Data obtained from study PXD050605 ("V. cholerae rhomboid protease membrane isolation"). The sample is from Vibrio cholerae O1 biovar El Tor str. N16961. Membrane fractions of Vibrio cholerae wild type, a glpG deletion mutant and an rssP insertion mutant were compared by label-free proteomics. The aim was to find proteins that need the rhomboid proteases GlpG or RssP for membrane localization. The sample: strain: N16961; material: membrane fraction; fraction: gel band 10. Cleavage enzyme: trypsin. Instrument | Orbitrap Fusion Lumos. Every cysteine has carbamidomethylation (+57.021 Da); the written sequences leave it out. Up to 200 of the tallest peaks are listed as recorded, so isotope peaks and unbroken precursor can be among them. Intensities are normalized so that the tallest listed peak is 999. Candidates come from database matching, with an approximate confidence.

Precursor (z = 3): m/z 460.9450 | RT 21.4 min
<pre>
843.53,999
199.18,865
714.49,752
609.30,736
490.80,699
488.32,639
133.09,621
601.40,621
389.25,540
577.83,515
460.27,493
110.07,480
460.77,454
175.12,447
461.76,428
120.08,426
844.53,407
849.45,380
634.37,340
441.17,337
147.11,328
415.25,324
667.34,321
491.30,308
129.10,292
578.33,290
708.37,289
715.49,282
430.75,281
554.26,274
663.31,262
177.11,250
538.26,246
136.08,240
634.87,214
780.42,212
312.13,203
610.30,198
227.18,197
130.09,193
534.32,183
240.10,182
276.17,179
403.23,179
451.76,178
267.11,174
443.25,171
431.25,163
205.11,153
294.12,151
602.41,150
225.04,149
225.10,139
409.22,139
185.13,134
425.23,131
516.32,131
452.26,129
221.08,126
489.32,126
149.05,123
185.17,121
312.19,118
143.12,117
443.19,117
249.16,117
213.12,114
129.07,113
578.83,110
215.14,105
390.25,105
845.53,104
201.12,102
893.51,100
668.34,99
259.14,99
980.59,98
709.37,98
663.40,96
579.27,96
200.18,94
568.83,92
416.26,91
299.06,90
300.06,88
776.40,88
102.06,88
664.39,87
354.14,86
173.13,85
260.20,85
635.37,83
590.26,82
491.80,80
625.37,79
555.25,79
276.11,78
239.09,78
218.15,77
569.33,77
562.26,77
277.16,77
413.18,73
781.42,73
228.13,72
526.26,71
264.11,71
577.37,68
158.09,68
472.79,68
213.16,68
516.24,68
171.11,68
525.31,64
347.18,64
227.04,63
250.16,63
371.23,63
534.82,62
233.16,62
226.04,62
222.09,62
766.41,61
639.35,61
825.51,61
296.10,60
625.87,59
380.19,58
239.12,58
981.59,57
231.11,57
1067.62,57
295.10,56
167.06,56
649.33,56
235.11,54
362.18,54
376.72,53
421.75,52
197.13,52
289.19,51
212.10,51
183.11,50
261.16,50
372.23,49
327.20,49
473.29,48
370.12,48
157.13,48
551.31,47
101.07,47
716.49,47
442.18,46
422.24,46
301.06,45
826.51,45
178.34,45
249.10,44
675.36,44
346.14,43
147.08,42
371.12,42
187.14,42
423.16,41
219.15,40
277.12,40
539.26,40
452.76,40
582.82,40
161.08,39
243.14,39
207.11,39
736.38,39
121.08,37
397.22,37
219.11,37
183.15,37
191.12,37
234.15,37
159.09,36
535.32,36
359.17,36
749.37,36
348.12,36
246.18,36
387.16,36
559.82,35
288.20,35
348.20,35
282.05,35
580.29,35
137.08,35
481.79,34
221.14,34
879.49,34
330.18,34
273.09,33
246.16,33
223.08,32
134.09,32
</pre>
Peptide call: LLSSHELLVLTR
Confidence in the match: 99%
Close rivals: n/a
Modified residues: none
Chemical formula: C62H109N17O18
Precursor mass error: -0.3 ppm
Matched intensity: 49%
Backbone bonds with an ion: 11 of 11
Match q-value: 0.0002
Observed mass: 1379.813 Da
Assigned peaks:
102.06 → E immonium
110.07 → H immonium
158.09 → y(1)-NH3+
173.13 → int LS-CO
175.12 → y(1)+
183.11 → int LS-H2O
185.17 → int LV-CO
187.14 → int LT-CO
197.13 → int LT-H2O
199.18 → a(2)+
200.18 → a(2)+ M+1
201.12 → int LS
213.16 → int LV
215.14 → int LT
225.10 → int SH
227.18 → b(2)+
239.12 → int HE-CO
243.14 → int EL
249.10 → int HE-H2O
259.14 → y(2)-NH3+
267.11 → int HE
276.17 → y(2)+
294.12 → int SSH-H2O
312.13 → int SSH
354.14 → int SHE
362.18 → int HEL-H2O
372.23 → y(3)-NH3+
380.19 → int HEL
389.25 → y(3)+
390.25 → y(3)+ M+1
441.17 → int SSHE
442.18 → int SSHE M+1
481.79 → y(8)-H2O++
488.32 → y(4)+
489.32 → y(4)+ M+1
490.80 → y(8)++
491.30 → y(8)++ M+1
491.80 → y(8)++ M+2
525.31 → y(9)-H2O++
534.32 → y(9)++
534.82 → y(9)++ M+1
535.32 → y(9)++ M+2
568.83 → y(10)-H2O++
569.33 → y(10)-H2O++ M+1
577.83 → y(10)++
578.33 → y(10)++ M+1
578.83 → y(10)++ M+2
601.40 → y(5)+
602.41 → y(5)+ M+1
625.37 → y(11)-H2O++
625.87 → y(11)-H2O++ M+1
634.37 → y(11)++
634.87 → y(11)++ M+1
635.37 → y(11)++ M+2
639.35 → a(6)+
649.33 → b(6)-H2O+
667.34 → b(6)+
668.34 → b(6)+ M+1
714.49 → y(6)+
715.49 → y(6)+ M+1
716.49 → y(6)+ M+2
780.42 → b(7)+
781.42 → b(7)+ M+1
825.51 → y(7)-H2O+
826.51 → y(7)-H2O+ M+1
843.53 → y(7)+
844.53 → y(7)+ M+1
845.53 → y(7)+ M+2
893.51 → b(8)+
980.59 → y(8)+
981.59 → y(8)+ M+1
1067.62 → y(9)+